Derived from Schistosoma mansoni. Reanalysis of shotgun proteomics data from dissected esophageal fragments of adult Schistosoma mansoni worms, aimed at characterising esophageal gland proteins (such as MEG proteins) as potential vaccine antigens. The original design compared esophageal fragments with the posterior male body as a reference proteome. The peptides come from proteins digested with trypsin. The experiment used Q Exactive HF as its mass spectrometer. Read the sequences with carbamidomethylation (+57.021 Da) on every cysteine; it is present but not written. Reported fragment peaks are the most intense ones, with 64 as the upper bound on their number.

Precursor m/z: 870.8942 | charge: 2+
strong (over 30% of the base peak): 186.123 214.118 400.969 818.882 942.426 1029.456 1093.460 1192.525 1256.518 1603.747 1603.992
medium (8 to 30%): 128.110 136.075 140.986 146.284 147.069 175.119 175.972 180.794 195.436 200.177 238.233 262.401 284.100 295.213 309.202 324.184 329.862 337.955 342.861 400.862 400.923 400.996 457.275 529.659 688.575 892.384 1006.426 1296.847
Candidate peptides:
1. NVTGLYSGGGPEESM(+15.99)AR, probability 90%
Mods: oxidation on M15
Precursor error: -2.7 ppm
Cleavages seen: 6 of 16
Source protein: non-specific serine/threonine protein kinase (A0A3Q0KTY2)
Residues the ladder does not order: N1-V2, T3-L5, G10-A16
Peak assignments: imm. Y = 136.075; y1 = 175.119; a2 = 186.123; b2 = 214.118; y8 = 892.384; y10-CH4SO = 942.426; y10 = 1006.426; y11-CH4SO = 1029.456; y11 = 1093.460; y12-CH4SO = 1192.525; y12 = 1256.518